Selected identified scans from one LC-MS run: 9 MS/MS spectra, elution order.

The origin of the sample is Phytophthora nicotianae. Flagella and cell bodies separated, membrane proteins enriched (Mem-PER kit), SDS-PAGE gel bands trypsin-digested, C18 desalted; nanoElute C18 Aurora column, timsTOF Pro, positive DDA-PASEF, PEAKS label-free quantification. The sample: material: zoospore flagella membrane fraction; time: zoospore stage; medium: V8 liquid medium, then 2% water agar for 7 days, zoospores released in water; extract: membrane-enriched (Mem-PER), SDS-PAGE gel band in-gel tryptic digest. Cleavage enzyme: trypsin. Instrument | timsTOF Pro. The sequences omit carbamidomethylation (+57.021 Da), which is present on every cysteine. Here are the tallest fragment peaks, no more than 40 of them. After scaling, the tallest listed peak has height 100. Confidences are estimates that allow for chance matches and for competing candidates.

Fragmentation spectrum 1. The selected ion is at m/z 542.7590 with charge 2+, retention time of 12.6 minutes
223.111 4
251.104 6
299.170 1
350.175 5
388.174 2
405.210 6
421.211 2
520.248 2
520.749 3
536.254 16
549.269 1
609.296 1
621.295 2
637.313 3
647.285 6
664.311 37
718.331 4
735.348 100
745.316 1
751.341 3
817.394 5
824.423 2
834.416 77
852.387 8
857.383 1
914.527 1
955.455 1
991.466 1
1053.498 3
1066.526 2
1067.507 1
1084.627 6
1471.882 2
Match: SYVAQMTER
P(correct): 0.99
Modifications: none | Explained intensity: 85% | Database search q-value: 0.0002 | Neutral mass: 1083.503 Da
Fragment assignments: 405.210 = y3+ +TER | 536.254 = y4+ +M | 664.311 = y5+ +Q | 735.348 = y6+ +A | 834.416 = y7+ +V | 251.104 = b2+ +SY | 350.175 = b3+ +V | 421.211 = b4+ +A | 549.269 = b5+ +Q | 647.285 = y5-NH3+ | 817.394 = y7-NH3+ | 223.111 = a2+ | 299.170 = int VAQ

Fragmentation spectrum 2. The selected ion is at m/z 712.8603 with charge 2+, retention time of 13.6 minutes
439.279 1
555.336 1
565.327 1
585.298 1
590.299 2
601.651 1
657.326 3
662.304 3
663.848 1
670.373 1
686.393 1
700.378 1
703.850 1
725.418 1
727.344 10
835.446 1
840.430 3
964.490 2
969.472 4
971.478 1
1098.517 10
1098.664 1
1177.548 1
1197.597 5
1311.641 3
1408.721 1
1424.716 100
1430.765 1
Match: INVEELHETANR
P(correct): 0.99
Modifications: none | Explained intensity: 26% | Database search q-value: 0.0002 | Neutral mass: 1423.706 Da
Fragment assignments: 590.299 = y5+ | 727.344 = y6+ +H | 840.430 = y7+ +L | 969.472 = y8+ +E | 1098.517 = y9+ +E | 1197.597 = y10+ +V | 1311.641 = y11+ +N | 585.298 = b5+ | 835.446 = b7+ +LH | 964.490 = b8+ +E | 703.850 = precursor-H2O++

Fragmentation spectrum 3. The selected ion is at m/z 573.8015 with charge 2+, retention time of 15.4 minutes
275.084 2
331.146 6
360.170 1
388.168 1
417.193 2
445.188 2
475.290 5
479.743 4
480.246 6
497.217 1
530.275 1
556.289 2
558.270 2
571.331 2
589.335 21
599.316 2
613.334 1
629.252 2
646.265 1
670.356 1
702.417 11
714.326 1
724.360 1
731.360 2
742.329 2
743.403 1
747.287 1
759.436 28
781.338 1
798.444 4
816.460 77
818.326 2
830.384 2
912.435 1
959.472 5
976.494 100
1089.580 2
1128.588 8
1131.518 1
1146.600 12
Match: GLCGGINSGIAK
P(correct): 0.99
Modifications: only the fixed ones | Explained intensity: 88% | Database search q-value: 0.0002 | Neutral mass: 1145.588 Da
Fragment assignments: 475.290 = y5+ | 589.335 = y6+ +N | 702.417 = y7+ +I | 759.436 = y8+ +G | 816.460 = y9+ +G | 976.494 = y10+ +C | 1089.580 = y11+ +L | 331.146 = b3+ +GLC | 388.168 = b4+ +G | 445.188 = b5+ +G | 558.270 = b6+ +I | 571.331 = y6-H2O+ | 798.444 = y9-H2O+ | 959.472 = y10-NH3+ | 479.743 = y10-H2O++ | 742.329 = b8-NH3+ | 912.435 = b10-NH3+ | 360.170 = a4+ | 417.193 = a5+ | 530.275 = a6+ | 1146.600 = precursor+ | 275.084 = int CGG

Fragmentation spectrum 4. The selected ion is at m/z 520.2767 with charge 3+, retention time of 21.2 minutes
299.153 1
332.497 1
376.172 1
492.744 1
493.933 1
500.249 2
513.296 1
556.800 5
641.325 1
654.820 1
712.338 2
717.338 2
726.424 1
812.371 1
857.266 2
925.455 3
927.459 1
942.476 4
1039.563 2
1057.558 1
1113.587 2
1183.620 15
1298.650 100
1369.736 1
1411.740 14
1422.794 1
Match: FIDAGIPVRDDNAR
P(correct): 0.90
Modifications: none | Explained intensity: 84% | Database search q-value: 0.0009 | Neutral mass: 1557.808 Da
Fragment assignments: 942.476 = y8+ | 556.800 = y10++ +GI | 1183.620 = y11+ +A | 1298.650 = y12+ +D | 1411.740 = y13+ +I | 925.455 = y8-NH3+ | 641.325 = y12-NH3++

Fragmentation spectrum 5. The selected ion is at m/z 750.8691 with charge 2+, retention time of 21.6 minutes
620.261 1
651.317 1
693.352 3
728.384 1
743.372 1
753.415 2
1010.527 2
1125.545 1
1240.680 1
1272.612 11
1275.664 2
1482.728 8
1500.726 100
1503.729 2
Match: DLFDEQSVEYKK
P(correct): 0.90
Modifications: none | Explained intensity: 87% | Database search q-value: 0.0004 | Neutral mass: 1499.724 Da
Fragment assignments: 753.415 = y6+ | 1125.545 = y9+ +DEQ | 1272.612 = y10+ +F | 693.352 = y11++ +L | 620.261 = b5+ | 1500.726 = precursor+

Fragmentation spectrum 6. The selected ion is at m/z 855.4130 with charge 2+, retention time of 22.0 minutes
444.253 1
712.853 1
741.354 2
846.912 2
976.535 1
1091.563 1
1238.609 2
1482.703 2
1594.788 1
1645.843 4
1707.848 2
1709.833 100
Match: DLGSVM[+15.9949]DSELSGDLKK
P(correct): 0.90
Modifications: oxidation on M6 | Explained intensity: 92% | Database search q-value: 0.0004 | Neutral mass: 1708.811 Da
Fragment assignments: 976.535 = y9+ | 1091.563 = y10+ +D | 1238.609 = y11+ +M[+15.9949] | 712.853 = y13++ +SV | 741.354 = y14++ +G | 1594.788 = y15+ +L | 846.912 = precursor-NH3++ | 1709.833 = precursor+

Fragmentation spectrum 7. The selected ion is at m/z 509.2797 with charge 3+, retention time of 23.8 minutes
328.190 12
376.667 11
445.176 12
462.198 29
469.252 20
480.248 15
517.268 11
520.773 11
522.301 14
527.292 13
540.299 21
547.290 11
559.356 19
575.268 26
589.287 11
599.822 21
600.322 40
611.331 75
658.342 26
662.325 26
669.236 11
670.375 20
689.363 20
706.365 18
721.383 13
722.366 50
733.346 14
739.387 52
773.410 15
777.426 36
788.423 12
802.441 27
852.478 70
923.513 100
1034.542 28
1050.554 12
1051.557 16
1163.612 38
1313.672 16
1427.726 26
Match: VLDFQALQAAHANK
P(correct): 0.99
Modifications: none | Explained intensity: 47% | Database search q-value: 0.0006 | Neutral mass: 1524.817 Da
Fragment assignments: 469.252 = y4+ | 540.299 = y5+ +A | 611.331 = y6+ +A | 739.387 = y7+ +Q | 852.478 = y8+ +L | 923.513 = y9+ +A | 1051.557 = y10+ +Q | 599.822 = y11++ +F | 1313.672 = y12+ +D | 328.190 = b3+ +VLD | 722.366 = y7-NH3+ | 1034.542 = y10-NH3+

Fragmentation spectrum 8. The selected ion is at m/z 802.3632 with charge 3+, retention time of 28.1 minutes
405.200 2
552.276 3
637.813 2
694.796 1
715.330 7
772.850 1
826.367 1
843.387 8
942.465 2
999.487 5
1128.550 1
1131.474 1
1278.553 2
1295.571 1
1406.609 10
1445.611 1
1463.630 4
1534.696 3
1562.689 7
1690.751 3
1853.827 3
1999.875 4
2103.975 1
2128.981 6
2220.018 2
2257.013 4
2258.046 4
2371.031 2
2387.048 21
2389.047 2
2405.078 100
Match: WDEQREEGTFQGVQYFKEE
P(correct): 0.99
Modifications: none | Explained intensity: 83% | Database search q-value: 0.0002 | Species: Phytophthora nicotianae | Neutral mass: 2404.068 Da
Fragment assignments: 405.200 = y3+ +KEE | 552.276 = y4+ +F | 843.387 = y6+ +QY | 942.465 = y7+ +V | 999.487 = y8+ +G | 637.813 = y10++ +FQ | 2103.975 = y17+ | 715.330 = b5+ | 1131.474 = b9+ | 1278.553 = b10+ +F | 1406.609 = b11+ +Q | 1463.630 = b12+ +G | 1562.689 = b13+ +V | 1690.751 = b14+ +Q | 1853.827 = b15+ +Y | 2128.981 = b17+ +FK | 2258.046 = b18+ +E | 826.367 = y6-NH3+ | 694.796 = b11-H2O++ | 1445.611 = b12-H2O+ | 772.850 = b13-H2O++ | 1534.696 = a13+ | 2405.078 = precursor+

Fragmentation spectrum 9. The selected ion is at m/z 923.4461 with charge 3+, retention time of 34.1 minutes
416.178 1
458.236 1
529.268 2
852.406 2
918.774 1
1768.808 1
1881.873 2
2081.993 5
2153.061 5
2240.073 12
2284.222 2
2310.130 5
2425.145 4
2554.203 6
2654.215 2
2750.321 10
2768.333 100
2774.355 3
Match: ITENASASLLEGVHAAAFYDDM[+15.9949]TLGR
P(correct): 0.90
Modifications: oxidation on M22 | Explained intensity: 84% | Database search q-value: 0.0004 | Neutral mass: 2767.316 Da
Fragment assignments: 1768.808 = y16+ | 1881.873 = y17+ +L | 2081.993 = y19+ +SL | 2153.061 = y20+ +A | 2240.073 = y21+ +S | 2425.145 = y23+ +NA | 2554.203 = y24+ +E | 529.268 = b5+ | 2768.333 = precursor+ | 416.178 = int TENA